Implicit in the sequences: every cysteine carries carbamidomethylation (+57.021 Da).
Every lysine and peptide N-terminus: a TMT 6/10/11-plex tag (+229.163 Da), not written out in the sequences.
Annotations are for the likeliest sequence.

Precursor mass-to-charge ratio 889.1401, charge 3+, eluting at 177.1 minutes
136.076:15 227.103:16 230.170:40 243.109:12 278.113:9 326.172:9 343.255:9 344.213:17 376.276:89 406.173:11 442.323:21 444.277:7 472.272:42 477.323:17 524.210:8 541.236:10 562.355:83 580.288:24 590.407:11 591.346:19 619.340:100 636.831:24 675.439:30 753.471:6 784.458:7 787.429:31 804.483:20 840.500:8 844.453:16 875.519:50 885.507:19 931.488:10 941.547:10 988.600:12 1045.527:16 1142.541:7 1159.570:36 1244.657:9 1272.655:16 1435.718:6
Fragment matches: 376.276 y1+ +K; 562.355 y2+ +W; 675.439 y3+ +L; 804.483 y4+ +E; 875.519 y5+ +A; 988.600 y6+ +I; 344.213 b1+ +N; 472.272 b2+ +Q; 619.340 b3+ +F; 787.429 b5+ +PA; 844.453 b6+ +G; 931.488 b7+ +S; 1045.527 b8+ +N; 1159.570 b9+ +N; 1272.655 b10+ +I; 1435.718 b11+ +Y; 1142.541 b9-NH3+; 444.277 a2+; 591.346 a3+; 1244.657 a10+; 243.109 internal NQ; 278.113 internal YN; 406.173 internal YNQ; 541.236 internal PAGSNN; 136.076 immonium Y; 230.170 whole tag
Possible sequences:
  NQFPAGSNNIYNQIAELWK: confident, 99%
Modified residues: only the fixed ones
Formula: C116[13C]8H187N29[15N]2O34
Error: -3.0 ppm
Explained intensity: 79%
Backbone bonds with an ion: 16 of 18
From protein: Acid sphingomyelinase-like phosphodiesterase 3b (SMPDL3B, Q92485)
Order taken from the database: P4-A5, N12-Q13

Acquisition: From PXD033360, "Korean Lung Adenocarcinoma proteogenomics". Derived from Homo sapiens. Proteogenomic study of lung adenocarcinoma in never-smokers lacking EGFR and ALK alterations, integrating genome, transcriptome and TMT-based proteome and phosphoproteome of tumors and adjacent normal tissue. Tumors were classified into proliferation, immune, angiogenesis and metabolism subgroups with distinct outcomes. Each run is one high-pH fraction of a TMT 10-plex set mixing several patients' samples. Sample conditions: material: lung tissue; clinical group: never-smoker lung adenocarcinoma without EGFR or ALK alteration; extract: tryptic peptides, high-pH reversed-phase fraction, global proteome; fraction: 14. The proteins had been digested by trypsin. Mass spectrometer: Q Exactive. Fragmentation method: HCD.